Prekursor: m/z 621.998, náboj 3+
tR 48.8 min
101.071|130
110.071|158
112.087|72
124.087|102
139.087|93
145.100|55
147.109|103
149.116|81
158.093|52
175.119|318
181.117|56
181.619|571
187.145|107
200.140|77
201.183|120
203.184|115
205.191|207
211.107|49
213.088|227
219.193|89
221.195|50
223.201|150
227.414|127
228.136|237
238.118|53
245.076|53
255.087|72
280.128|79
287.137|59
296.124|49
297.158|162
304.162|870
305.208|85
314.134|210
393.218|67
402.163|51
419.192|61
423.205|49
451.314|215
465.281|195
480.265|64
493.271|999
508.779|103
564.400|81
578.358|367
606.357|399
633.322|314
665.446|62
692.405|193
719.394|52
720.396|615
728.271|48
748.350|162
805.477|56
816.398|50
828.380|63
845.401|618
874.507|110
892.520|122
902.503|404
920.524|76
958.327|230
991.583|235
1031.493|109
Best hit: (+304.21)-M(+57.02)INLSVPDTIDER
Chance of being right: 90%
Modifications: an iTRAQ 8-plex tag on the N-terminus and carbamidomethylation on M1; Calculated monoisotopic mass: 1862.9715 Da; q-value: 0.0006; Measured neutral mass: 1862.972 Da
Identified fragments: 175.12 [y1], 304.16 [y2], 419.19 [y3], 633.32 [y5], 748.35 [y6], 845.40 [y7], 423.21 [y7(2+)], 1031.49 [y9], 493.27 [b1], 606.36 [b2], 720.40 [b3], 920.52 [b5], 158.09 [y1-NH3], 287.14 [y2-NH3], 402.16 [y3-NH3], 828.38 [y7-NH3], 902.50 [b5-H2O], 465.28 [a1], 578.36 [a2], 692.41 [a3], 892.52 [a5], 200.14 [internal-IN-CO], 213.09 [internal-PD], 228.14 [internal-IN], 245.08 [internal-DE], 296.12 [internal-PDT-H2O], 314.13 [internal-PDT], 112.09 [imm R-NH3]

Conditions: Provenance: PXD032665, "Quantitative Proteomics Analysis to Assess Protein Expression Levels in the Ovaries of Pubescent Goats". The sample was prepared from Capra hircus. Sample conditions: strain: Anhui white goat; material: ovary; itraq mix: prepubertal and pubertal ovaries. Proteins were proteolysed with trypsin. Mass spectrometer: Q Exactive HF.